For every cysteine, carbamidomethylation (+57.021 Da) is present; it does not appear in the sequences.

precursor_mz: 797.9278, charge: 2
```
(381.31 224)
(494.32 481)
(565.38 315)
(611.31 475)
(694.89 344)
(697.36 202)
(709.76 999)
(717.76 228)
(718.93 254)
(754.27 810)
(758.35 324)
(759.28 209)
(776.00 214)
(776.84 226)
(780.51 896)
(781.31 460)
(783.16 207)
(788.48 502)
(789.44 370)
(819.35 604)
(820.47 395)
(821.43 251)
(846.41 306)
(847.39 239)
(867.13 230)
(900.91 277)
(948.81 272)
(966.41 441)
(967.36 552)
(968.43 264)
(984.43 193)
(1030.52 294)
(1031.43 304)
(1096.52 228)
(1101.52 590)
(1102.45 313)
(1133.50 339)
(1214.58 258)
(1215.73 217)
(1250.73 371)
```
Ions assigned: b11 at 1101.52; y9 at 967.36; y4 at 494.32; b6-NH3 at 611.31; y8 at 820.47; b7-NH3 at 758.35; y5 at 565.38; b11 isotope at 1102.45; b8 at 846.41; b10 at 1030.52; y9 isotope at 968.43; b12 at 1214.58; y8 isotope at 821.43; y10 at 1096.52; y3 at 381.31; b12 isotope at 1215.73
Likeliest peptide: DAQALEFAALALFSK, confident, 99%
Elemental formula: C74H115N17O22
Monoisotopic mass: 1593.8403 Da
Precursor error: +0.5 ppm
Share of listed intensity explained: 37%
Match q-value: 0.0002
Protein: CREG-like beta-barrel domain-containing protein (KP509_33G030500, A0A8T2QPR3)
Protein positions: 142-156
Species: Ceratopteris richardii
Observed mass: 1593.841 Da

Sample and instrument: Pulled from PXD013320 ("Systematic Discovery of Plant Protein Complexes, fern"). Organism of origin: Ceratopteris richardii. Recorded for this sample: run type: fraction series; material: frond extract; extract: native extract, size exclusion chromatography. Digest: trypsin. Run on Orbitrap Fusion. Fragment m/z values are accurate only to about 0.5.